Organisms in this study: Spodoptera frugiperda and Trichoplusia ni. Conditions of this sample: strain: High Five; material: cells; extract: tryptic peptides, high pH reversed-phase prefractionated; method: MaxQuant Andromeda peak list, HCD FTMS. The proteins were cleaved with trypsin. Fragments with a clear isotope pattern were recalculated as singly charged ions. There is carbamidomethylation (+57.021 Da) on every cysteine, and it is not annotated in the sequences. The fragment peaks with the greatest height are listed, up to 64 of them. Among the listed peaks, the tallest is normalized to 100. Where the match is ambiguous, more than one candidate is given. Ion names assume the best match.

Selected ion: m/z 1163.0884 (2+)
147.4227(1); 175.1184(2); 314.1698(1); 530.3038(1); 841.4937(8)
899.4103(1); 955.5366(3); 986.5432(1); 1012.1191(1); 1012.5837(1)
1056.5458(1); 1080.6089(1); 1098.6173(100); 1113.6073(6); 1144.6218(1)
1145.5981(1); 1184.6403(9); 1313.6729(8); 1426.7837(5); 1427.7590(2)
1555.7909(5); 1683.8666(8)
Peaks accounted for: {"1184.64": "y11", "1683.87": "y16", "1313.67": "y12", "841.49": "y7", "1113.61": "y10", "1426.78": "y13", "1555.79": "y14", "955.54": "y8", "175.12": "y1", "899.41": "b9", "314.17": "b3", "530.30": "y4"}
Peptide matches:
1. LEAAEQGAELEAGTNPTLQQVR 99%
Intensity explained: 34% | Bonds covered: 11 of 21 | Organism: Trichoplusia ni | Observed mass: 2324.162 Da